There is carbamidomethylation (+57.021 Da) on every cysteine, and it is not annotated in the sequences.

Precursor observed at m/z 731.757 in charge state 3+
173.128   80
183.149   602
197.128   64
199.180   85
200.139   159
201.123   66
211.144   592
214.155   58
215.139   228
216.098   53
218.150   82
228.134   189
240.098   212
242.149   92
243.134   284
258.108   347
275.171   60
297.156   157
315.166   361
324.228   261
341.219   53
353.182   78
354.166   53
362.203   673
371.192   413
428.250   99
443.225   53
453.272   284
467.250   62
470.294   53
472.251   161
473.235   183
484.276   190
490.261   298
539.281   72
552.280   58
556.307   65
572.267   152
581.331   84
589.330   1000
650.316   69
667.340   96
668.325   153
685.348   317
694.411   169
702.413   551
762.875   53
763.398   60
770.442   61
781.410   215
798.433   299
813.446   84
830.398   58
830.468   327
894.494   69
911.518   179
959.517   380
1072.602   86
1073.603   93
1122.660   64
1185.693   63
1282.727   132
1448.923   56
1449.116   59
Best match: ISNIQEILPLLEQIVQSGAK
Confidence: very high
Modifications: none; Formula: C98H169N25O31; Monoisotopic mass: 2192.2416 Da; Share of listed intensity explained: 92%; Source protein: Chaperonin GroEL (groL, A0A0M6WCE4); Order taken from the database: I1-S2, A19-K20
Ions assigned: {"a2": 173.13, "internal-LP-CO": 183.15, "y2-H2O": 200.14, "b2": 201.12, "internal-LP": 211.14, "internal-IQ-CO": 214.16, "internal-EI-CO": 215.14, "internal-QS": 216.10, "y2": 218.15, "internal-NI": 228.13, "internal-QE-H2O": 240.10, "internal-IQ": 242.15, "internal-EI": 243.13, "internal-QE": 258.11, "y3": 275.17, "b3-H2O": 297.16, "b3": 315.17, "internal-ILP": 324.23, "internal-QIV": 341.22, "internal-IQE-H2O": 353.18, "y4": 362.20, "internal-IQE": 371.19, "b4": 428.25, "internal-SNIQ": 443.23, "internal-EILP": 453.27, "y5-H2O": 472.25, "y5-NH3": 473.24, "internal-IQEI": 484.28, "y5": 490.26, "b5-NH3": 539.28, "b5": 556.31, "internal-PLLEQ": 581.33, "y6": 589.33, "b6-H2O": 667.34, "b6-NH3": 668.33, "b6": 685.35, "internal-PLLEQI": 694.41, "y7": 702.41, "a7": 770.44, "b7-NH3": 781.41, "b7": 798.43, "y8-NH3": 813.45, "y8": 830.47, "b8-NH3": 894.49, "b8": 911.52, "y9": 959.52, "y10": 1072.60, "y10 M+1": 1073.60, "y11": 1185.69, "y12": 1282.73}

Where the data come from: The digesting enzyme was trypsin. Spectra from Q Exactive, fragmentation method HCD.